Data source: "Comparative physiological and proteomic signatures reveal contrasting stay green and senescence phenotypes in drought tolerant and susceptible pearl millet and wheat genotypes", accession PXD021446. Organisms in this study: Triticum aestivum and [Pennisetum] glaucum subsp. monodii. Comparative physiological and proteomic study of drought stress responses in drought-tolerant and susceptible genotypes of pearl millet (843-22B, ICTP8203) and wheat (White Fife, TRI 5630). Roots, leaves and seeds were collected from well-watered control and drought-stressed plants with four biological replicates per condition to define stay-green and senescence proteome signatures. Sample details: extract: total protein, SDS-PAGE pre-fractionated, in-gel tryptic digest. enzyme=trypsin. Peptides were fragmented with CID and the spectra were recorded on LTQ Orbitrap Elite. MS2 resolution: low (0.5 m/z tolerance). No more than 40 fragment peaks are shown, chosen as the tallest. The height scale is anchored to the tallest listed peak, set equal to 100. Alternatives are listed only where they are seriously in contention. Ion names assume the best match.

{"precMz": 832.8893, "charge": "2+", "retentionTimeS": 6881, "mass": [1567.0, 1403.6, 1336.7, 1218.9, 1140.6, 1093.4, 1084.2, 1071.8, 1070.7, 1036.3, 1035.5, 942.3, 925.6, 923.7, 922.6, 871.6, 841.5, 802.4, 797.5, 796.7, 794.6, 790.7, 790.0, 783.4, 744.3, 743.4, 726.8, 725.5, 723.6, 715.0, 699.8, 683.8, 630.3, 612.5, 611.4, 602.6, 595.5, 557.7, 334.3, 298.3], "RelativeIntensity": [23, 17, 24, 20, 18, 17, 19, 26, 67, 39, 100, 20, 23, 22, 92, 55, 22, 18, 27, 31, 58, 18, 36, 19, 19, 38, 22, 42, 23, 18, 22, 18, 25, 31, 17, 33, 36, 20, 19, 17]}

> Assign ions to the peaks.
595.5 → y4
612.5 → b5-H2O
630.3 → b5
723.6 → y5
725.5 → b6-H2O
743.4 → b6
744.3 → b6 isotope
794.6 → y6
871.6 → b7
922.6 → y7
923.7 → y7 isotope
925.6 → b8-NH3
1035.5 → y8
1070.7 → b9
1071.8 → b9 isotope
1336.7 → y10
1403.6 → b11

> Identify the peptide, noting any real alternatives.
NTIDWLQAQFWEN (0.99)